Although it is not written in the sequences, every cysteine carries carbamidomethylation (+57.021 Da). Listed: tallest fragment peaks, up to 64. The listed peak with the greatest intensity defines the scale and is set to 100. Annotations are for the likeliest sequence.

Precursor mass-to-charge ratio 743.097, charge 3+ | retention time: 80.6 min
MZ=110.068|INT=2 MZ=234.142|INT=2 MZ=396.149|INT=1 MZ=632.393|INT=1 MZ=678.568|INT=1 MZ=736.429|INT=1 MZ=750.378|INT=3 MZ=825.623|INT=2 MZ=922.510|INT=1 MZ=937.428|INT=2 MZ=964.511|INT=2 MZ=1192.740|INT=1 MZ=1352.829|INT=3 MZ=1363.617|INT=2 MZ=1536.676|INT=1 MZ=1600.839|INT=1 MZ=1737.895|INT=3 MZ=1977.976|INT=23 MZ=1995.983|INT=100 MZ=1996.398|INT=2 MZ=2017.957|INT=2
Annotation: 632.393 (b13++), 750.378 (y6), 964.511 (y8), 1192.740 (b12)
Peptide: KKPISIGLLGNAATIFDELAR
Posterior probability: 60%
Neutral mass: 2226.269 Da

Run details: Derived from Cuniculiplasma divulgatum. Sample conditions: strain: S5 (JCM 30642T); material: cells; medium: modified DSMZ medium 88. Peptides were produced with trypsin as the protease.